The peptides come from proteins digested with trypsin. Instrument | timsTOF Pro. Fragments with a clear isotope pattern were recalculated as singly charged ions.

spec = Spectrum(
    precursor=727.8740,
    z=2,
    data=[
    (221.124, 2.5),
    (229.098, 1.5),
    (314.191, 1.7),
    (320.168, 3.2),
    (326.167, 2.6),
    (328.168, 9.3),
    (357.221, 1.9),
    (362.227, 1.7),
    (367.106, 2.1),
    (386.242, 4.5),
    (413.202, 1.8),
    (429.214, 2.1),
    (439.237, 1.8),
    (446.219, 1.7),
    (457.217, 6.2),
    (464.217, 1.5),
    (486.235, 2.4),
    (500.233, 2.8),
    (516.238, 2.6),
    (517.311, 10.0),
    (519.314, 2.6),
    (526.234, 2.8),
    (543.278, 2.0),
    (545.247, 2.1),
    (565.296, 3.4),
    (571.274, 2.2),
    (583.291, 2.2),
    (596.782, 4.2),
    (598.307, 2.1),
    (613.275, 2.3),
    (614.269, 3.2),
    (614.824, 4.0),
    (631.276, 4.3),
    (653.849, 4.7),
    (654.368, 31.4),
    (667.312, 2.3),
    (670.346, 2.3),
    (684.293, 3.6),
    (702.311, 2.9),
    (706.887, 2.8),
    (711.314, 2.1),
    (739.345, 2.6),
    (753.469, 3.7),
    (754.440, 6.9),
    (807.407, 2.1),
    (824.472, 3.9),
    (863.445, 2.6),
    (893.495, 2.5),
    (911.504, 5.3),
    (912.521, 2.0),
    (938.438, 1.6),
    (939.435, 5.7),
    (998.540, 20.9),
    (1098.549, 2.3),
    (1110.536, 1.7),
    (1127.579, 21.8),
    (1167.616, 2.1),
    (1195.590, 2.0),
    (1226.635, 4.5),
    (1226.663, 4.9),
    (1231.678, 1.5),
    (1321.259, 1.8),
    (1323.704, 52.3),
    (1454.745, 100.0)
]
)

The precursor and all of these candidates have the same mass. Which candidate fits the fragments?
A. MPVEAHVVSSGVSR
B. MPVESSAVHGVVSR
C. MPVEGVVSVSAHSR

(B)
The b and y ion matches total 8 for A, 14 for B and 7 for C.

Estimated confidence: 0.99
Peak assignments:
1454.75: parent
1323.70: y13
654.37: y6
1127.58: y11
998.54: y10
517.31: y5
328.17: b3
457.22: b4
911.50: y9
653.85: y13-NH3++
1226.64: y12
631.28: b6
824.47: y8
684.29: b7-H2O
702.31: b7
526.23: b5-H2O
500.23: PVESS internal
893.50: y9-H2O
571.27: PVESSA internal
429.21: a4
413.20: PVES internal
1110.54: y11-NH3
938.44: b9
229.10: b2